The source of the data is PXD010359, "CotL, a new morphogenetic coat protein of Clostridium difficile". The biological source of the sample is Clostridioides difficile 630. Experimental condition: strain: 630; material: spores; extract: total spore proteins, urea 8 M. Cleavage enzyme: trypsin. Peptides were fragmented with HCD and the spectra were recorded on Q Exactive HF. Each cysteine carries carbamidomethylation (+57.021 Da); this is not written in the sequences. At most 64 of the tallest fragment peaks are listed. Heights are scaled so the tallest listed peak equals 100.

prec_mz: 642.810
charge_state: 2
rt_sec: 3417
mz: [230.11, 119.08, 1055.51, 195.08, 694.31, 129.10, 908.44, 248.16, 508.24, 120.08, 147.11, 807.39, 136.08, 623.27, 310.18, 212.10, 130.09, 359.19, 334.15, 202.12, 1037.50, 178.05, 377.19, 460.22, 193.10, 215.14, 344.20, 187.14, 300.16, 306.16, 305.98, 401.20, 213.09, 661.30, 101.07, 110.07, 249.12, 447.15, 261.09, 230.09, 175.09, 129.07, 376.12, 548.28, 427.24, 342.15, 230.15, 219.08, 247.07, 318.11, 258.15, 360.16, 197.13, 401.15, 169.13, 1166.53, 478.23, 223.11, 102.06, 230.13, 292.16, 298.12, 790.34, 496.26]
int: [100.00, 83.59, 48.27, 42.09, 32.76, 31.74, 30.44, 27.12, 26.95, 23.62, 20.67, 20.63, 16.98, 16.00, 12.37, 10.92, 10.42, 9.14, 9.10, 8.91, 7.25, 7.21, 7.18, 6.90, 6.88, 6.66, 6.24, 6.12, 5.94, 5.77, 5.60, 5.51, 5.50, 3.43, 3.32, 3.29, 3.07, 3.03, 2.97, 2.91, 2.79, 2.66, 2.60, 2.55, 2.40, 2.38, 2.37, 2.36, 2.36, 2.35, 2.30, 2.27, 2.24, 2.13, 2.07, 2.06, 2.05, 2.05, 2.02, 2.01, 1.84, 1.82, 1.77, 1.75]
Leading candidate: TQFTIADMETK 99%
Monoisotopic mass: 1283.6068 Da
Backbone bonds with an ion: 8 of 10
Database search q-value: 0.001
Source protein: Acyl-CoA dehydrogenase, short-chain specific (acdB, Q188I5)
Location: 279-289
Peptide ends: one end was not made by the enzyme
What each peak is:
- 147.11: y1
- 248.16: y2
- 508.24: y4
- 623.27: y5
- 694.31: y6
- 807.39: y7
- 908.44: y8
- 1055.51: y9
- 230.11: b2
- 478.23: b4
- 129.10: y1-H2O
- 130.09: y1-NH3
- 230.15: y2-H2O
- 359.19: y3-H2O
- 1037.50: y9-H2O
- 212.10: b2-H2O
- 213.09: b2-NH3
- 360.16: b3-NH3
- 460.22: b4-H2O
- 202.12: a2
- 187.14: internal-TI-CO
- 197.13: internal-TI-H2O
- 215.14: internal-TI
- 219.08: internal-DM-CO
- 247.07: internal-DM
- 249.12: internal-FT
- 261.09: internal-ME
- 300.16: internal-IAD
- 318.11: internal-ADM
- 376.12: internal-DME
- 401.20: internal-TIAD
- 447.15: internal-ADME
- 101.07: imm(Q)
- 102.06: imm(E)
- 120.08: imm(F)